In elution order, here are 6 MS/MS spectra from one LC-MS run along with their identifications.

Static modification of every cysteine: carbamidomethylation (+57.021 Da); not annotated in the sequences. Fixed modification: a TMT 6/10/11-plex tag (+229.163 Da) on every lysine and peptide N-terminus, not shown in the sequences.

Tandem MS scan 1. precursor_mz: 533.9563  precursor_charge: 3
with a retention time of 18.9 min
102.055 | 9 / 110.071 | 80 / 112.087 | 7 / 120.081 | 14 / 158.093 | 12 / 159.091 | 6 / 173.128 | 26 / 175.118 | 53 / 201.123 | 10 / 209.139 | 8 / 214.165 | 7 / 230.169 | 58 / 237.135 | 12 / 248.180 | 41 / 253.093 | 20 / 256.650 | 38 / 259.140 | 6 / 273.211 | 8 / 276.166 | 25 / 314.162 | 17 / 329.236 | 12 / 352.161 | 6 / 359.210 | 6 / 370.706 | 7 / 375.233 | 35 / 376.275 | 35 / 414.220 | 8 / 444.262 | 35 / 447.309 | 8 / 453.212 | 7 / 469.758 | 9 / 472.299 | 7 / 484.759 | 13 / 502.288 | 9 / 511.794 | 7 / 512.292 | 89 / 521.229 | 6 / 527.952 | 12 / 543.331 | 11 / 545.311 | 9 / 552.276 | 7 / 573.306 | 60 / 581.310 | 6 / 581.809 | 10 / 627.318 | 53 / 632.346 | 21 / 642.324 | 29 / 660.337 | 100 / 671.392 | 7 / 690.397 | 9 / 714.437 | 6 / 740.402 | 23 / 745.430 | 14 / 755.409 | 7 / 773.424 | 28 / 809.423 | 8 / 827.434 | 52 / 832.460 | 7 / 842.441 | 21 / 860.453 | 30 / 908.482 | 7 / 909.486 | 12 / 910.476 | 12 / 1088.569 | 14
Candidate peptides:
1. VDESLSLDHVTR, 0.99
Precursor error: +0.2 ppm; Bonds covered: 11 of 11; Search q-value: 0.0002; Organism: Gallus gallus; Neutral mass: 1598.847 Da
Fragment annotation:
E immonium 102.055
H immonium 110.071
R-NH3 immonium 112.087
y1-NH3 158.093
int. SL-CO 173.128
y1 175.118
int. SL 201.123
int. HV-CO 209.139
intact tag 230.169
int. HV 237.135
int. DH 253.093
y4 2+ 256.650
y2-NH3 259.140
y2 276.166
y5 2+ 314.162
b1 329.236
int. DHV 352.161
y6 2+ 370.706
y3 375.233
y7 2+ 414.220
b2 444.262
y4 512.292
precursor-H2O 3+ 527.952
a3 545.311
b3 573.306
y5 627.318
a4 632.346
b4-H2O 642.324
b4 660.337
y6 740.402
a5 745.430
b5-H2O 755.409
b5 773.424
y7-H2O 809.423
y7 827.434
a6 832.460
b6-H2O 842.441
b6 860.453
b8 1088.569

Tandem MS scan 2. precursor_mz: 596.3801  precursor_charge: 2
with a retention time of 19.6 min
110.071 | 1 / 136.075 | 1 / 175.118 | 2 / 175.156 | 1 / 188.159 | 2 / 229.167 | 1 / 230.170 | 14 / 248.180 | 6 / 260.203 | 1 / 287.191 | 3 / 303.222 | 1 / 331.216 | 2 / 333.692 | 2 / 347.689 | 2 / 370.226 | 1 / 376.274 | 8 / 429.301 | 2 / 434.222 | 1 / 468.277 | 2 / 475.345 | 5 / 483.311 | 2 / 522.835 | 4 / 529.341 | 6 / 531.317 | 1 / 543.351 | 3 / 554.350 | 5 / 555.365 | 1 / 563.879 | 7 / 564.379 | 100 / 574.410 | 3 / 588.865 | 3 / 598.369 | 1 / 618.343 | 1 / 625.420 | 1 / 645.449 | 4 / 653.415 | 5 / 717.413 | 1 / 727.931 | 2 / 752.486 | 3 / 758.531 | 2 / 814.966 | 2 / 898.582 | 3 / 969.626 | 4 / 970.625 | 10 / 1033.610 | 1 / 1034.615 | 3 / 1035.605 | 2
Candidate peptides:
1. GM(+15.99)LAVVK, 0.90
Precursor error: -0.5 ppm; Bonds covered: 6 of 6; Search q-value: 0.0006; Neutral mass: 1190.746 Da
Fragment annotation:
intact tag 230.170
b1 287.191
b2-CH4SO 370.226
y1 376.274
b2 434.222
y2 475.345
b3-CH4SO 483.311
b4-CH4SO 554.350
precursor-CH4SO 2+ 564.379
y3 574.410
b4 618.343
y4 645.449
b5-CH4SO 653.415
b5 717.413
b6-CH4SO 752.486
y5 758.531

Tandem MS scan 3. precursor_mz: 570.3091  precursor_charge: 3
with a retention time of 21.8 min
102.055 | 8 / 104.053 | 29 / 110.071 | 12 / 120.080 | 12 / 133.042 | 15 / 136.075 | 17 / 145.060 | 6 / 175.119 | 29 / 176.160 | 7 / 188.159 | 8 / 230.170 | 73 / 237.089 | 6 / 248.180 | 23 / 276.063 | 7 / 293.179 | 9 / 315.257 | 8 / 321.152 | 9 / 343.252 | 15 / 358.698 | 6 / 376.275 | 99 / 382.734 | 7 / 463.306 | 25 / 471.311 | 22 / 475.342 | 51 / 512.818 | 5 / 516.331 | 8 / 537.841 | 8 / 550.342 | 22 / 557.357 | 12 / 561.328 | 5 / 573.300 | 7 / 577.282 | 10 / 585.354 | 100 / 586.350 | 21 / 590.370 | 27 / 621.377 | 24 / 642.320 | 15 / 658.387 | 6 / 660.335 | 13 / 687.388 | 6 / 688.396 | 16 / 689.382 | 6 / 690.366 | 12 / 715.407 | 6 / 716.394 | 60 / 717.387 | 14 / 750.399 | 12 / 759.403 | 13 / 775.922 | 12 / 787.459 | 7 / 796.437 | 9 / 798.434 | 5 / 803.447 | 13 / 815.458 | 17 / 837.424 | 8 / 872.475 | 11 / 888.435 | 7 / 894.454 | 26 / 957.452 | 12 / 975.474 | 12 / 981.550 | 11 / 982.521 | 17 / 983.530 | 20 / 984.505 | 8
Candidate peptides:
1. IQNMVGSCDVK, 0.99
Precursor error: +0.1 ppm; Bonds covered: 10 of 10; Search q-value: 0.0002; Neutral mass: 1707.905 Da
Fragment annotation:
M immonium 104.053
C(cam) immonium 133.042
int. GS 145.060
intact tag 230.170
int. CD 276.063
a1 315.257
b1 343.252
y1 376.275
b2 471.311
y2 475.342
a3 557.357
b3 585.354
y3 590.370
a4 688.396
b4 716.394
y4 750.399
b5-NH3 798.434
b5 815.458
y5 837.424
y6 894.454

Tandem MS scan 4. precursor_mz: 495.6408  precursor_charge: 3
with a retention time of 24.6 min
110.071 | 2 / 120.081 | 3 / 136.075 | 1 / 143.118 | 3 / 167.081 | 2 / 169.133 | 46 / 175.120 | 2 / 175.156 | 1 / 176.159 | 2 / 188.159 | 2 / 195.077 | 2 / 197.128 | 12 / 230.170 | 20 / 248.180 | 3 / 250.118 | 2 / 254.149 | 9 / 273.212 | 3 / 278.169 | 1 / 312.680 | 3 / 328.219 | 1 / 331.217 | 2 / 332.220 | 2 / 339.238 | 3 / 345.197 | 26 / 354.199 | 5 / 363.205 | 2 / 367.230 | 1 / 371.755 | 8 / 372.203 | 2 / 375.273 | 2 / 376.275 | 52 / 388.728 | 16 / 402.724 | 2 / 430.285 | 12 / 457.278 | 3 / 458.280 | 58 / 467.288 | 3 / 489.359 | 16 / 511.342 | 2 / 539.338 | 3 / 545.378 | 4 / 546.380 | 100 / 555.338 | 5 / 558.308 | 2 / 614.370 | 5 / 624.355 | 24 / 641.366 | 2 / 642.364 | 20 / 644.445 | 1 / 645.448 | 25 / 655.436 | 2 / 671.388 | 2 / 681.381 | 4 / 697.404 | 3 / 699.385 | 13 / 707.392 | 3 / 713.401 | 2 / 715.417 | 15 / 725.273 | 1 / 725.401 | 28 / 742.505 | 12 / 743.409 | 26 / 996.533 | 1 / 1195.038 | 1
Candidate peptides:
1. DLPSTPVGIK, 0.99
Precursor error: -0.7 ppm; Bonds covered: 9 of 9; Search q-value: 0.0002; Organism: Gallus gallus; Neutral mass: 1483.901 Da
Fragment annotation:
int. PV-CO 169.133
int. PV 197.128
intact tag 230.170
int. PVG 254.149
b1 345.197
y5 2+ 371.755
y1 376.275
a2 430.285
y7-NH3 2+ 457.278
b2 458.280
y2 489.359
y3 546.380
b3 555.338
a4 614.370
b4-H2O 624.355
b4 642.364
y4 645.448
a5 715.417
b5-H2O 725.401
y5 742.505
b5 743.409

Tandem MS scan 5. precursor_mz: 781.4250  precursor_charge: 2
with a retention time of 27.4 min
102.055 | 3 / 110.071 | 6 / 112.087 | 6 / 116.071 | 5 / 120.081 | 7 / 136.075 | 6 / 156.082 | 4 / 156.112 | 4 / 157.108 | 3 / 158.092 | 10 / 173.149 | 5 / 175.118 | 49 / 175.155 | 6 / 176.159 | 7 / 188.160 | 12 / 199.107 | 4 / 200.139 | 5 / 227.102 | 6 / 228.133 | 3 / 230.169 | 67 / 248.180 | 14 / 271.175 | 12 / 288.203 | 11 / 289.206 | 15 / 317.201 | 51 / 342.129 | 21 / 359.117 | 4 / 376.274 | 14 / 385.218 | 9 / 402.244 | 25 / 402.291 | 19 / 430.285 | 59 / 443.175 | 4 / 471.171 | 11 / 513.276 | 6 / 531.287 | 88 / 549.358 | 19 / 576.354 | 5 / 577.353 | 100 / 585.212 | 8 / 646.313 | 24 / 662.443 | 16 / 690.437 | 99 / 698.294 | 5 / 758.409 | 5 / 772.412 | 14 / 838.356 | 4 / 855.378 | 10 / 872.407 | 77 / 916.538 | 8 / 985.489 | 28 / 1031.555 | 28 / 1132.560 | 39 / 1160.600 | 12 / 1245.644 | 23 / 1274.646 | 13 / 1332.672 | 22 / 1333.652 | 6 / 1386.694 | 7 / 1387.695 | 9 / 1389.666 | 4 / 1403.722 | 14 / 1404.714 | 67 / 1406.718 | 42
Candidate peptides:
1. SLFLPEDENLR, 0.99
Precursor error: +0.2 ppm; Bonds covered: 9 of 10; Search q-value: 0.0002; Organism: Gallus gallus; Neutral mass: 1560.835 Da
Fragment annotation:
E immonium 102.055
R-NH3 immonium 112.087
F immonium 120.081
y1-H2O 157.108
y1-NH3 158.092
y1 175.118
int. PE-CO 199.107
int. NL-CO 200.139
int. PE 227.102
int. NL 228.133
intact tag 230.169
y2-NH3 271.175
y2 288.203
a1 289.206
b1 317.201
int. PED 342.129
int. DEN 359.117
y3-NH3 385.218
y3 402.244
a2 402.291
b2 430.285
int. PEDE 471.171
y4-H2O 513.276
y4 531.287
a3 549.358
b3 577.353
int. PEDEN 585.212
y5 646.313
a4 662.443
b4 690.437
int. PEDENL 698.294
precursor-H2O 2+ 772.412
y7-NH3 855.378
y7 872.407
b6 916.538
y8 985.489
b7 1031.555
y9 1132.560
b8 1160.600
y10 1245.644
b9 1274.646

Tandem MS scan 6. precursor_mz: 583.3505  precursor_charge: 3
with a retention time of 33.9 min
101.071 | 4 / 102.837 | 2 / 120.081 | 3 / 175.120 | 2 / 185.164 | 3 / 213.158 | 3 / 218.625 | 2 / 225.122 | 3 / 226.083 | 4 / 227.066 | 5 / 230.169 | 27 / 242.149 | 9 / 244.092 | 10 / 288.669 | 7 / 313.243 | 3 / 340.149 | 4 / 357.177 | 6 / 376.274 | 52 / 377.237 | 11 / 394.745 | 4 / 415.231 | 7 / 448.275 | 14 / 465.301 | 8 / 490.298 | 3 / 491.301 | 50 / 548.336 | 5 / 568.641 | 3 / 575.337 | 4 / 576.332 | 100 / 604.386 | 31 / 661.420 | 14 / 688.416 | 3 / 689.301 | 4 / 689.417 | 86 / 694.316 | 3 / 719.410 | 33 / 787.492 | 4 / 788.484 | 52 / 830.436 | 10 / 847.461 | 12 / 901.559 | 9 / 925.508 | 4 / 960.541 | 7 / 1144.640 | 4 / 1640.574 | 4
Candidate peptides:
1. FAQIVLQDLDK, 0.99
Precursor error: +0.6 ppm; Bonds covered: 10 of 10; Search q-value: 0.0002; Organism: Gallus gallus; Neutral mass: 1747.030 Da
Fragment annotation:
Q immonium 101.071
F immonium 120.081
int. IV-CO 185.164
int. IV 213.158
intact tag 230.169
int. QI 242.149
int. QD 244.092
int. LQD 357.177
y1 376.274
b1 377.237
y5-H2O 2+ 415.231
b2 448.275
y2 491.301
a3 548.336
b3 576.332
y3 604.386
a4 661.420
b4 689.417
y4 719.410
b5 788.484
y5-NH3 830.436
y5 847.461
b6 901.559
y6 960.541
b8 1144.640

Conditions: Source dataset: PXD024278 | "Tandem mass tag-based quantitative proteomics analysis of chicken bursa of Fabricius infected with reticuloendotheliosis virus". The sample derives from Gallus gallus. Recorded for this sample: strain: specific-pathogen-free chicken; material: bursa of Fabricius; fraction: 5. The peptides come from proteins digested with trypsin. For these measurements the instrument was Q Exactive Plus and fragmentation was done by HCD.